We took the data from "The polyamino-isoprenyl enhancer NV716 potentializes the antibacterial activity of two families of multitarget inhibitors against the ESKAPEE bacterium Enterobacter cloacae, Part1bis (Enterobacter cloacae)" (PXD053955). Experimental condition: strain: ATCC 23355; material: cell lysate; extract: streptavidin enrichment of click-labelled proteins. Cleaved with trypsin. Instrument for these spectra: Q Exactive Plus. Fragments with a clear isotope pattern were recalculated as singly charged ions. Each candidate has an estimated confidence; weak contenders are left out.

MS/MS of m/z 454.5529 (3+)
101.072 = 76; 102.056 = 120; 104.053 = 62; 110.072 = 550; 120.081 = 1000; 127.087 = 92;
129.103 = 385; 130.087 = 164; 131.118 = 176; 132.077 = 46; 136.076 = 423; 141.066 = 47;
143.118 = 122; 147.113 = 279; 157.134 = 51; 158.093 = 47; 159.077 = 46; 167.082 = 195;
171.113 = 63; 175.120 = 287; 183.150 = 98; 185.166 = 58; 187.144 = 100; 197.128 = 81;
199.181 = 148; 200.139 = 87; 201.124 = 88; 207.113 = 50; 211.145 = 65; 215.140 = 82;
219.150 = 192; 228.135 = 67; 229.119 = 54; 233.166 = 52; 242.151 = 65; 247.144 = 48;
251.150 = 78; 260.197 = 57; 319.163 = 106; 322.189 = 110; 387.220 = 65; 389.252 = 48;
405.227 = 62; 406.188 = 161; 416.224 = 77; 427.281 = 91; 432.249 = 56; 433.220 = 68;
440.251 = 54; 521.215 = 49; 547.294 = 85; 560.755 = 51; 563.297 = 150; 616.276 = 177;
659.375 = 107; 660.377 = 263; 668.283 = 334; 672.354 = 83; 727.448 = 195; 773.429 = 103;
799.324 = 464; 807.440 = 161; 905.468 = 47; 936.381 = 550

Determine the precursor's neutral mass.
Multiplying (m/z − 1.00728) by 3 gives a neutral mass of 1360.637 Da.

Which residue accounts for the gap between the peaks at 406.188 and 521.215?
The spacing of 115.027 matches aspartate (D), whose residue mass is 115.027.

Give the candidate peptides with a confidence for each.
LQALHMFDC[Carbamidomethyl]AR, probability 0.99

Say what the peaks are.
imm(Q): 101.072
imm(M): 104.053
imm(H): 110.072
imm(F): 120.081
y1-NH3: 158.093
y1: 175.120
b2: 242.151
int LH: 251.150
int ALH: 322.189
y3: 406.188
y4: 521.215
y9 2+: 560.755
y10-NH3 2+: 616.276
y5: 668.283
y6: 799.324
y7: 936.381

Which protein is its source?
asparagine synthase (glutamine-hydrolyzing) (EGK68_06140, A0A3R9A096), residues 378 to 388 (shared; other genes: 3).

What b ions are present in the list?
b2.

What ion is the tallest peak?
Ion imm(F) is the peak at m/z 120.081: the immonium ion of phenylalanine.